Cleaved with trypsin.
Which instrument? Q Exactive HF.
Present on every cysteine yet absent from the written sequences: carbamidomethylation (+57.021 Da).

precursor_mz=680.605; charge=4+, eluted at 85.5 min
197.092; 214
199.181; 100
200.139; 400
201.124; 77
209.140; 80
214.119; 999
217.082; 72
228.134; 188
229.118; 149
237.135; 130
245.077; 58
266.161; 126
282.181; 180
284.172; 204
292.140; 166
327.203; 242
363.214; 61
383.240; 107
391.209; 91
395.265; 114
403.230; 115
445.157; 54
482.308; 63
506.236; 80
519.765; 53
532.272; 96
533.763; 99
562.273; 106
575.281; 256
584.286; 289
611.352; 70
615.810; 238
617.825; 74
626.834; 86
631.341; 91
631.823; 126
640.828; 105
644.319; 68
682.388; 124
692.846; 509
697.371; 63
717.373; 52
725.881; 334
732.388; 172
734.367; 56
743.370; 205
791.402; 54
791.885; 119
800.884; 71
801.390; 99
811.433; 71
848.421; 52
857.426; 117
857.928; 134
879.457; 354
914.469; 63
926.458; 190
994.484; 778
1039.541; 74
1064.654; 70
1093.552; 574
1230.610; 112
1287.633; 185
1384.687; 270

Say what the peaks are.
y2 (284.17), y3 (383.24), y4 (482.31), y5 (611.35), y6 (682.39), y7 (811.43), y8 (926.46), y9 (1039.54), b2 (228.13), b3 (327.20), b10++ (533.76), b11++ (584.29), b12++ (640.83), b13++ (697.37), b14++ (725.88), b15++ (791.40), y2-H2O (266.16), b11-H2O++ (575.28), b12-H2O++ (631.82), b14-NH3++ (717.37), a2 (200.14), int(DEAE) (445.16)

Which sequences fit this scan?
NIVAHHEAGHTIIGMVLDEAEVVHK
Posterior probability: 99%
Other contenders: none

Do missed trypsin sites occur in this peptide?
Missed sites: 0.

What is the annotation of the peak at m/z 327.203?
m/z 327.203 is due to b3, that is, the first 3 residues (NIV), charge 1+.